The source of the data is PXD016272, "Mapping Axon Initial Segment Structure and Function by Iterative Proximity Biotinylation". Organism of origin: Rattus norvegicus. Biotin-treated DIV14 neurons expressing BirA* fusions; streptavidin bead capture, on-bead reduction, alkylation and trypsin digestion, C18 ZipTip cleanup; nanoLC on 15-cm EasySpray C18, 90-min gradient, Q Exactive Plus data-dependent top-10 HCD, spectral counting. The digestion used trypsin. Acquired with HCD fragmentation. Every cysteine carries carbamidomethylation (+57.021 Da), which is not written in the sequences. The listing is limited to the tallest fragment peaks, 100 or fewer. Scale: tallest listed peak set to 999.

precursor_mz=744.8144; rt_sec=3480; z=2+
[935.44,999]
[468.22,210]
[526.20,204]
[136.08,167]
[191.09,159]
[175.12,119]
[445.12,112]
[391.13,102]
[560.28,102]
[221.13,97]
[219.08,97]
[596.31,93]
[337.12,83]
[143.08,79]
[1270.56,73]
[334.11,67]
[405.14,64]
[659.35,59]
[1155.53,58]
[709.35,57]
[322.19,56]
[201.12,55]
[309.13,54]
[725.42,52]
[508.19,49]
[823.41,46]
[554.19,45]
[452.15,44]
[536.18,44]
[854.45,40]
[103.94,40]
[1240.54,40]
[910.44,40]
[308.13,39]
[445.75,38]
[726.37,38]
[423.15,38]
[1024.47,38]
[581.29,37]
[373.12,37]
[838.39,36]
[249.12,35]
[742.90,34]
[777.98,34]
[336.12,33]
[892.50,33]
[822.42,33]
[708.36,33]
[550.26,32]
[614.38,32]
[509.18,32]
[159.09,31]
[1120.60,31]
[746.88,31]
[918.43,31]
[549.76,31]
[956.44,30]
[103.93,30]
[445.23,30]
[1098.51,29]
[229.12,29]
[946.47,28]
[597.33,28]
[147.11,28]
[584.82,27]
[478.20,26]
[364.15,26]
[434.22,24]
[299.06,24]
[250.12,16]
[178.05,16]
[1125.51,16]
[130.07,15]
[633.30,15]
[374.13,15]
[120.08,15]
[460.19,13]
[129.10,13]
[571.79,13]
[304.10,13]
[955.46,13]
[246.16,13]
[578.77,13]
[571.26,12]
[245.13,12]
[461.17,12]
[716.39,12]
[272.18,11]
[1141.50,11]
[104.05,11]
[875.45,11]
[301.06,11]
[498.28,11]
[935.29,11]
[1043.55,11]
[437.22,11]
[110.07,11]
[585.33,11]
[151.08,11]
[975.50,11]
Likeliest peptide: SMDGYPEQFCVR
Certainty: near certain
Next best: -
Chemical formula: C63H93N17O21S2 | Calculated mass: 1487.6173 Da | Precursor error: -2.1 ppm | Intensity explained: 53% | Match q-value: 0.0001 | Precursor neutral mass: 1487.614 Da | Stretches of unproven order: S1-M2, C10-V11
Peak assignments: 935.44: y7 | 468.22: y7 2+ | 526.20: a5 | 136.08: immonium Y | 191.09: a2 | 175.12: y1 | 391.13: b4 | 219.08: b2 | 1270.56: y10 | 334.11: b3 | 1155.53: y9 | 709.35: y5 | 554.19: b5 | 536.18: b5-H2O | 581.29: y4 | 373.12: b4-H2O | 838.39: y6 | 336.12: internal DGY | 550.26: y8 2+ isotope | 918.43: y7-NH3 | 549.76: y8 2+ | 1098.51: y8 | 434.22: y3 | 120.08: immonium F | 304.10: internal MDG | 104.05: immonium M